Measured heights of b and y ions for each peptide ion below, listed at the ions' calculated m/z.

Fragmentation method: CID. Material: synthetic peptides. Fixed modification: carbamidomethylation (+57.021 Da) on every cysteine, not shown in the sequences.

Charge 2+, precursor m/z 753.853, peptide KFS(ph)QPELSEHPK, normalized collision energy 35
- 244.166=200 y2
- 276.171=160 b2
- 355.695=10 y6²⁺
- 381.224=130 y3
- 399.165=10 b6²⁺
- 443.169=20 b3
- 455.707=40 b7²⁺
- 468.743=40 y8²⁺
- 499.223=40 b8²⁺
- 510.267=80 y4
- 532.772=40 y9²⁺
- 563.744=30 b9²⁺
- 571.228=130 b4
- 597.299=230 y5
- 616.271=20 y10²⁺
- 632.274=100 b10²⁺
- 668.280=50 b5
- 680.800=60 b11²⁺
- 689.806=300 y11²⁺
- 710.383=260 y6
- 797.323=30 b6
- 839.426=20 y7
- 910.407=90 b7
- 936.479=1000 y8
- 1064.537=320 y9
- 1126.482=80 b9
- 1231.535=80 y10
- 1263.541=310 b10
- 1378.604=20 y11

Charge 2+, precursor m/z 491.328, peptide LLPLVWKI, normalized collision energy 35
- 227.175=250 b2
- 260.197=20 y2
- 378.244=1000 y6²⁺
- 425.781=200 b7²⁺
- 434.786=40 y7²⁺
- 437.312=30 b4
- 446.276=100 y3
- 536.381=60 b5
- 545.345=30 y4
- 722.460=80 b6
- 755.481=590 y6
- 850.555=120 b7

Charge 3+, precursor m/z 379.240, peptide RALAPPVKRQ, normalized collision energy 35
- 255.163=170 b5²⁺
- 303.178=90 y2
- 314.200=110 y5²⁺
- 341.230=60 b3
- 353.224=20 b7²⁺
- 362.727=450 y6²⁺
- 412.267=1000 b4
- 431.272=220 y3
- 490.306=30 y9²⁺
- 495.322=100 b9²⁺
- 509.319=80 b5
- 530.341=200 y4
- 627.394=340 y5
- 705.441=20 b7
- 724.446=30 y6

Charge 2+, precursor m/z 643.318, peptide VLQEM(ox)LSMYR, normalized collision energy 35
- 213.160=112 b2
- 338.182=663 y2
- 341.218=184 b3
- 408.691=31 y6²⁺
- 469.223=663 y3
- 470.261=245 b4
- 473.212=112 y7²⁺
- 537.241=1000 y8²⁺
- 556.255=979 y4
- 593.783=531 y9²⁺
- 617.296=184 b5
- 669.339=439 y5
- 730.380=377 b6
- 816.374=337 y6
- 817.412=459 b7
- 945.417=929 y7
- 948.453=286 b8
- 1073.475=643 y8
- 1111.516=224 b9
- 1186.559=20 y9

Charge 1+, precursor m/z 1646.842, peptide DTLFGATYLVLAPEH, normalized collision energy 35
- 534.256=15 b5
- 566.293=292 y5
- 605.293=46 b6
- 665.362=246 y6
- 706.341=15 b7
- 778.446=185 y7
- 869.404=62 b8
- 941.509=92 y8
- 982.488=477 b9
- 1042.557=92 y9
- 1081.556=646 b10
- 1113.594=15 y10
- 1170.615=138 y11
- 1194.641=662 b11
- 1265.678=1000 b12
- 1317.684=77 y12
- 1430.768=31 y13
- 1491.773=31 b14
- 1531.816=446 y14

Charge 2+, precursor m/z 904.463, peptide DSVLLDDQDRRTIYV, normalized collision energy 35
- 281.150=10 y2
- 415.219=30 b4
- 525.788=340 y8²⁺
- 528.303=40 b5
- 583.302=390 y9²⁺
- 640.815=30 y10²⁺
- 643.330=30 b6
- 651.382=50 y5
- 657.326=20 b11²⁺
- 697.357=20 y11²⁺
- 707.850=20 b12²⁺
- 753.899=20 y12²⁺
- 758.357=40 b7
- 764.392=60 b13²⁺
- 803.433=30 y13²⁺
- 807.484=480 y6
- 845.923=100 b14²⁺
- 846.949=1000 y14²⁺
- 886.415=220 b8
- 1001.442=50 b9
- 1050.569=50 y8
- 1157.543=20 b10
- 1280.623=10 y10

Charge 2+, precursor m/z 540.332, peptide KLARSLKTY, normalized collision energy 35
- 182.081=80 y1
- 235.166=20 b4²⁺
- 242.186=10 b2
- 262.658=10 y4²⁺
- 283.129=160 y2
- 306.174=10 y5²⁺
- 335.224=10 b6²⁺
- 384.224=20 y6²⁺
- 399.271=320 b7²⁺
- 411.224=70 y3
- 419.743=10 y7²⁺
- 449.795=1000 b8²⁺
- 469.325=50 b4
- 476.285=140 y8²⁺
- 524.308=280 y4
- 556.357=40 b5
- 611.340=30 y5
- 669.441=130 b6
- 767.441=20 y6
- 797.536=360 b7
- 838.478=110 y7
- 898.583=70 b8
- 951.562=90 y8

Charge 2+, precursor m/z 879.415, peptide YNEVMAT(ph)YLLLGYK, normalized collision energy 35
- 278.114=160 b2
- 310.176=90 y2
- 367.198=390 y3
- 407.156=270 b3
- 480.282=330 y4
- 506.225=410 b4
- 561.286=120 y9²⁺
- 593.366=530 y5
- 626.806=40 y10²⁺
- 637.265=140 b5
- 706.450=360 y6
- 708.302=110 b6
- 740.862=60 y12²⁺
- 797.883=40 y13²⁺
- 869.513=480 y7
- 1050.527=400 y8
- 1052.380=20 b8
- 1121.564=550 y9
- 1252.605=1000 y10
- 1278.548=50 b10
- 1351.673=330 y11
- 1391.632=110 b11
- 1448.653=50 b12
- 1480.716=50 y12
- 1611.716=20 b13

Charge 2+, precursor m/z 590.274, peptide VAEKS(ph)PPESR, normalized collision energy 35
- 171.113=40 b2
- 175.119=50 y1
- 262.151=580 y2
- 300.155=160 b3
- 391.194=140 y3
- 428.250=200 b4
- 440.700=230 y7²⁺
- 488.246=90 y4
- 503.218=10 b9²⁺
- 505.221=180 y8²⁺
- 540.740=200 y9²⁺
- 585.299=1000 y5
- 752.297=180 y6
- 880.392=50 y7
- 918.397=150 b8
- 1005.429=20 b9
- 1009.435=40 y8

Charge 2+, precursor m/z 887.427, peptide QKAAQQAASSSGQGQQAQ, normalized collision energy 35
- 257.161=20 b2
- 328.198=170 b3
- 346.172=130 y3
- 399.235=80 b4
- 442.733=60 b9²⁺
- 474.231=20 y4
- 527.294=50 b5
- 531.252=250 y5
- 622.305=80 b13²⁺
- 655.352=120 b6
- 659.311=120 y6
- 716.332=500 y7
- 726.389=220 b7
- 778.874=130 b16²⁺
- 797.426=810 b8
- 803.364=430 y8
- 814.393=980 b17²⁺
- 823.398=80 y17²⁺
- 971.490=200 b10
- 977.428=1000 y10
- 1048.465=350 y11
- 1058.522=160 b11
- 1115.544=40 b12
- 1119.503=430 y12
- 1243.603=120 b13
- 1247.561=220 y13
- 1300.624=50 b14
- 1375.620=210 y14
- 1428.683=180 b15
- 1446.657=30 y15
- 1517.694=270 y16

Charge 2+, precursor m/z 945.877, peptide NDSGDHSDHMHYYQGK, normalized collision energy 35
- 332.193=40 y3
- 489.158=40 b5
- 495.256=170 y4
- 617.221=40 b11²⁺
- 626.216=60 b6
- 658.320=250 y5
- 698.752=80 b12²⁺
- 701.802=470 y11²⁺
- 713.249=50 b7
- 759.315=40 y12²⁺
- 780.284=90 b13²⁺
- 787.826=70 y13²⁺
- 795.378=180 y6
- 828.275=360 b8
- 831.342=1000 y14²⁺
- 844.313=300 b14²⁺
- 872.824=150 b15²⁺
- 888.855=70 y15²⁺
- 926.419=110 y7
- 965.334=60 b9
- 1063.478=490 y8
- 1096.375=140 b10
- 1178.505=70 y9
- 1233.434=190 b11
- 1265.537=130 y10
- 1396.497=170 b12
- 1402.596=140 y11
- 1559.560=110 b13
- 1687.619=30 b14

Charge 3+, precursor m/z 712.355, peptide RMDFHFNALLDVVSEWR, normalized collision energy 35
- 275.626=53 b4²⁺
- 288.149=53 b2
- 344.155=79 b5²⁺
- 361.198=132 y2
- 388.208=53 y6²⁺
- 403.176=132 b3
- 417.689=79 b6²⁺
- 445.722=26 y7²⁺
- 474.711=263 b7²⁺
- 490.241=237 y3
- 502.264=105 y8²⁺
- 510.229=737 b8²⁺
- 550.244=53 b4
- 558.806=105 y9²⁺
- 566.771=526 b9²⁺
- 577.273=947 y4
- 594.325=53 y10²⁺
- 623.313=395 b10²⁺
- 651.346=53 y11²⁺
- 676.341=553 y5
- 680.827=1000 b11²⁺
- 687.303=237 b5
- 730.361=395 b12²⁺
- 775.410=211 y6
- 779.895=342 b13²⁺
- 823.411=132 b14²⁺
- 834.372=658 b6
- 866.944=263 y14²⁺
- 887.933=105 b15²⁺
- 890.437=763 y7
- 948.414=53 b7
- 980.972=53 b16²⁺
- 989.978=26 y16²⁺
- 1003.521=421 y8
- 1019.452=26 b8
- 1116.605=105 y9
- 1187.642=53 y10
- 1301.685=26 y11

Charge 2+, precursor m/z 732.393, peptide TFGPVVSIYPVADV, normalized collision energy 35
- 233.113=40 y2
- 304.150=50 y3
- 403.198=20 b4
- 500.271=750 y5
- 502.266=60 b5
- 601.334=980 b6
- 663.335=1000 y6
- 688.366=80 b7
- 776.419=30 y7
- 801.451=690 b8
- 863.451=930 y8
- 962.519=70 y9
- 964.514=670 b9
- 1061.567=20 b10
- 1160.635=150 b11
- 1231.672=210 b12
- 1346.699=110 b13

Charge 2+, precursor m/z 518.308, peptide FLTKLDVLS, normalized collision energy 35
- 219.134=140 y2
- 261.160=290 b2
- 318.202=20 y3
- 362.207=50 b3
- 409.245=90 b7²⁺
- 433.229=40 y4
- 444.774=10 y8²⁺
- 465.787=640 b8²⁺
- 490.302=230 b4
- 546.313=20 y5
- 603.386=50 b5
- 674.408=60 y6
- 718.413=60 b6
- 775.456=1000 y7
- 817.482=770 b7
- 888.540=20 y8
- 930.566=410 b8